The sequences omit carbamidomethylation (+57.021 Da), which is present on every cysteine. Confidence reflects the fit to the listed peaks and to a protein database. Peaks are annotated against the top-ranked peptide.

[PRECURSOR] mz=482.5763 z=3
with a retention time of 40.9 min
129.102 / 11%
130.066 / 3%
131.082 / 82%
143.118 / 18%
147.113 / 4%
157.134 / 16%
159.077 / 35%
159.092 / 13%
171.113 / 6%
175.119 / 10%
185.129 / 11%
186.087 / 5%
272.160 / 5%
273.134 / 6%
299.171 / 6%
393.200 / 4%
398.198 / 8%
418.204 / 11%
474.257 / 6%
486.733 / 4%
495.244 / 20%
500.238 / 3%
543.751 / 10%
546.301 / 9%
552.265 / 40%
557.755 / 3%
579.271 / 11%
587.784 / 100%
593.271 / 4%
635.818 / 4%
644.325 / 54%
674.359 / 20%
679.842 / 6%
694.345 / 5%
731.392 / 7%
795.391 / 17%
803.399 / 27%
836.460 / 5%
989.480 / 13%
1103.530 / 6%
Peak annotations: [(175.119, "y1"), (418.204, "y3"), (546.301, "y4"), (674.359, "y5"), (803.399, "y6"), (989.480, "y7"), (495.244, "y7++"), (1103.530, "y8"), (552.265, "y8++"), (587.784, "y9++"), (644.325, "y10++"), (679.842, "y11++"), (159.077, "b2"), (272.160, "b3"), (393.200, "y6-H2O++"), (486.733, "y7-NH3++"), (543.751, "y8-NH3++"), (579.271, "y9-NH3++"), (635.818, "y10-NH3++"), (131.082, "a2"), (157.134, "int. AI-CO"), (185.129, "int. AI"), (186.087, "int. AN"), (299.171, "int. IAN"), (159.092, "Imm-W")]
Suggested sequence: SAIANWEQKNER
Confidence in the match: confident
Not ruled out: none
Modifications: none
Molecular formula: C61H96N20O21
Mass error: +0.8 ppm
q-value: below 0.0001
Measured neutral mass: 1444.707 Da
Stretches of unproven order: N10-E11

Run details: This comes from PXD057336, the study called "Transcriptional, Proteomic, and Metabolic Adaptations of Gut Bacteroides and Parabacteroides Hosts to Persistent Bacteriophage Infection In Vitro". The proteins underwent trypsin digestion. These are HCD spectra acquired on Orbitrap Exploris 480.